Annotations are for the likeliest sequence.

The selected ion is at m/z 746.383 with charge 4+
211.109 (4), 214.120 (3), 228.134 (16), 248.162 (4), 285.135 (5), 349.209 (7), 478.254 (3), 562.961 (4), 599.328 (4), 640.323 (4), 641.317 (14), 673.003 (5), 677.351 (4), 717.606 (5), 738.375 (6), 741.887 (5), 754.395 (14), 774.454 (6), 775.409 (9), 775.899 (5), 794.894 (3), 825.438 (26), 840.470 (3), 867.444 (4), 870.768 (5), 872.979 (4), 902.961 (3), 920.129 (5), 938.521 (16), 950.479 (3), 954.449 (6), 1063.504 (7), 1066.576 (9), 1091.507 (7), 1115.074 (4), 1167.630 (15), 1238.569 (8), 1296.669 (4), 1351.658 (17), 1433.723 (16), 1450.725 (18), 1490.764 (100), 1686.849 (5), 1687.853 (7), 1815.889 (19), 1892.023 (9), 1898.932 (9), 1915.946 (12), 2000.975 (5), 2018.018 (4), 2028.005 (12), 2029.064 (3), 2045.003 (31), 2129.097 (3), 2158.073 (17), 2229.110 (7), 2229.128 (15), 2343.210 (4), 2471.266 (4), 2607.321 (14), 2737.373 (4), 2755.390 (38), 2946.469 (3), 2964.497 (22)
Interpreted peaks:
y(2) +TK: 248.16
y(3) +T: 349.21
y(4) +E: 478.25
y(5) +Y: 641.32
y(6) +I: 754.40
y(7) +A: 825.44
y(8) +L: 938.52
y(9) +Q: 1066.58
y(10) +T: 1167.63
y(11) +E: 1296.67
y(12) +H: 1433.72
y(15)++ +LVV: 872.98
y(16) +F: 1892.02
y(17) +H: 2029.06
y(20) +DQA: 2343.21
y(21) +Q: 2471.27
y(23) +FH: 2755.39
b(2) +VQ: 228.13
b(5) +FHQ: 640.32
b(8) +DQA: 954.45
b(9) +H: 1091.51
b(10) +F: 1238.57
b(11) +L: 1351.66
b(12) +V: 1450.73
b(13)++ +V: 775.41
b(14) +H: 1686.85
b(14)+++: 562.96
b(15) +E: 1815.89
b(17) +TQ: 2045.00
b(18) +L: 2158.07
b(19) +A: 2229.13
b(19)++: 1115.07
y(23)-H2O: 2737.37
b(2)-NH3: 211.11
b(16)-H2O: 1898.93
b(17)-NH3: 2028.01
a(9): 1063.50
p-H2O++++: 741.89
internal FH: 285.14
b(14) isotope: 1687.85
Call: VQFHQDQAHFLVVHETQLAIYETTK
Confidence: 99%
PTMs: none | Chemical formula: C136H204N36O40 | Monoisotopic mass: 2981.5036 Da | Matched intensity: 64% | Bonds covered: 19 of 24 | Neutral mass: 2981.503 Da | Residues whose order the peaks leave open: V1-Q2, F3-H4, D6-A8, T24-K25

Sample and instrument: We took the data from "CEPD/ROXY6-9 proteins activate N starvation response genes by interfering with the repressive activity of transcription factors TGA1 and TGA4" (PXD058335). Sampled organism(s): Arabidopsis thaliana. Protease: trypsin. Spectrometer: Q Exactive HF. The peak lists were processed by MaxQuant, which moves fragments of known charge to their 1+ m/z.